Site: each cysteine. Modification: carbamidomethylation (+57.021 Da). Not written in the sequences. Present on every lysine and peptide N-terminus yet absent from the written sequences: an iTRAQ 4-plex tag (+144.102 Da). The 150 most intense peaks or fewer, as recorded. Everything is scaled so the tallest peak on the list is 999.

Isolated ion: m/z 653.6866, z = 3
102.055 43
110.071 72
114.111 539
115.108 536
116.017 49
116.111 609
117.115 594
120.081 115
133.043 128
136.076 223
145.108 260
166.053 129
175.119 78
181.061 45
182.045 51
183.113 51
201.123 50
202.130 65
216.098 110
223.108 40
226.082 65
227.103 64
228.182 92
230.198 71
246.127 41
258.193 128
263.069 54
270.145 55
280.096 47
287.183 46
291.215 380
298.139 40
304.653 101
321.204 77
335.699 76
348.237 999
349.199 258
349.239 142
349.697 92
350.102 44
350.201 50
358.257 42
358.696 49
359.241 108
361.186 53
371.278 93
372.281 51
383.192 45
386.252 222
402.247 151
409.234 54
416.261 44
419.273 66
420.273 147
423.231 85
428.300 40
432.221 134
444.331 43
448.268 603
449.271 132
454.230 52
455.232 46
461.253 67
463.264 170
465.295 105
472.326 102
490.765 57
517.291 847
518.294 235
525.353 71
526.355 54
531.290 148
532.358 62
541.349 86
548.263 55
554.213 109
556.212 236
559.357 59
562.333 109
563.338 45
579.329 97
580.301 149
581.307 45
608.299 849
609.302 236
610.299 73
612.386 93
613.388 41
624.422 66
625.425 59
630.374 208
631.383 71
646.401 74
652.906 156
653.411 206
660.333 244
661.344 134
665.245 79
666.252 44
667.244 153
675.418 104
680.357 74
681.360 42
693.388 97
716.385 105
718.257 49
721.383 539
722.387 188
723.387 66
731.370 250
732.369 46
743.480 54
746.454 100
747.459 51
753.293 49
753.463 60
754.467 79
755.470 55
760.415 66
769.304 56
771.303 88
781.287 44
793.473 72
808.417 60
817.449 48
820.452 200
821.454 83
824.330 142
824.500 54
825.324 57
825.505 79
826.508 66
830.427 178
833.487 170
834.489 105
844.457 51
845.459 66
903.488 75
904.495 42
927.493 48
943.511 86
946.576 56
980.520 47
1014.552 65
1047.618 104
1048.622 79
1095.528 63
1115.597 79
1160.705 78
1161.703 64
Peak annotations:
175.119,y1
416.261,y3
579.329,y4
716.385,y5
358.696,y5^2
830.427,y6
943.511,y7
1014.552,y8
1115.597,y9
361.186,b2
432.221,b3
531.290,b4
660.333,b5
731.370,b6
844.457,b7
927.493,b8-H2O
102.055,imm. E
110.071,imm. H
136.076,imm. Y
145.108,cleaved tag
114.111,reporter
115.108,reporter
116.111,reporter
117.115,reporter
732.369,b6 13C
Assignment: TDAVEALTALNHYQIR [0.90]
Modifications: only the fixed ones | Calculated monoisotopic mass: 1958.0343 Da | Matched intensity: 24% | Backbone bonds with an ion: 13 of 15 | From protein: Heterogeneous nuclear ribonucleoprotein L-like (Hnrnpll, Q921F4) | Position in protein: 556-571 | Species: Mus musculus | Precursor neutral mass: 1958.038 Da | Order not fixed by the main ion series: T1-D2, Q14-I15

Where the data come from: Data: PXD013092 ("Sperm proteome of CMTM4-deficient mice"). The origin of the sample is Mus musculus. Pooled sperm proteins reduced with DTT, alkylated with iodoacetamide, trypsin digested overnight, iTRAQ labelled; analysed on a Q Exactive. Sample details: material: sperm; itraq mix: Cmtm4 knockout and wild type. The protease here was trypsin. Note that the instrument was Q Exactive.